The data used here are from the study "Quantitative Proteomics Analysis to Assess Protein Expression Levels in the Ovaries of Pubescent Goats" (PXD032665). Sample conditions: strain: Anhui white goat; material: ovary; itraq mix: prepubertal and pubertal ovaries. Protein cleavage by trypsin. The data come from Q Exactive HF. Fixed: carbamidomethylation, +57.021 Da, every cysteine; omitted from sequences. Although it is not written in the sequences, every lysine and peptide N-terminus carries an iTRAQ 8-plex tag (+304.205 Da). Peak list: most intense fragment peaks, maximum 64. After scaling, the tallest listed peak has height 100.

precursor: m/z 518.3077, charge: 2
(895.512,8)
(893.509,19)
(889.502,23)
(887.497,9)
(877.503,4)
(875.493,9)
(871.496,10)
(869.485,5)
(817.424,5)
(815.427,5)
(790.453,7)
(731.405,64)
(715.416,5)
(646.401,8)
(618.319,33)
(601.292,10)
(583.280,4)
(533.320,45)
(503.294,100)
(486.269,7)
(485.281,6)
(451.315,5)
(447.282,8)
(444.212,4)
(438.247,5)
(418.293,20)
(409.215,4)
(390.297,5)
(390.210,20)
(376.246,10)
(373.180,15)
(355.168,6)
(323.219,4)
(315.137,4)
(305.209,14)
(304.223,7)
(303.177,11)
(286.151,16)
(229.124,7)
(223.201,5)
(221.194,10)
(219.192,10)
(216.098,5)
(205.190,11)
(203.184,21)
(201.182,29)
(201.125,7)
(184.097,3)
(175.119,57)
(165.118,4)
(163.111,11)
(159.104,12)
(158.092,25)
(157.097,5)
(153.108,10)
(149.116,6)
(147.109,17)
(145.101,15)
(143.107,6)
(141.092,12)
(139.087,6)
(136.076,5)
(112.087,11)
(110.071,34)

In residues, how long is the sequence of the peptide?
Peptide length = 7 residues.

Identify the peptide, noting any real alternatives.
IDLSGAR, 90%; LDLSGAR, 10%

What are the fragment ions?
175.119 y1; 303.177 y3; 390.210 y4; 503.294 y5; 618.319 y6; 418.293 b1; 533.320 b2; 646.401 b3; 790.453 b5; 158.092 y1-NH3; 286.151 y3-NH3; 373.180 y4-NH3; 485.281 y5-H2O; 486.269 y5-NH3; 601.292 y6-NH3; 715.416 b4-H2O; 390.297 a1; 216.098 internal-SGA; 112.087 immonium R-NH3

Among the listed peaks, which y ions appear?
y1, y3, y4, y5 and y6.

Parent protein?
Glucocorticoid modulatory element binding protein 2 (GMEB2, A0A452E394), residues 180 to 186 (other genes whose proteins hold it: 2).

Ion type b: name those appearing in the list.
b1, b2, b3 and b5.

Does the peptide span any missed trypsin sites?
No missed cleavages.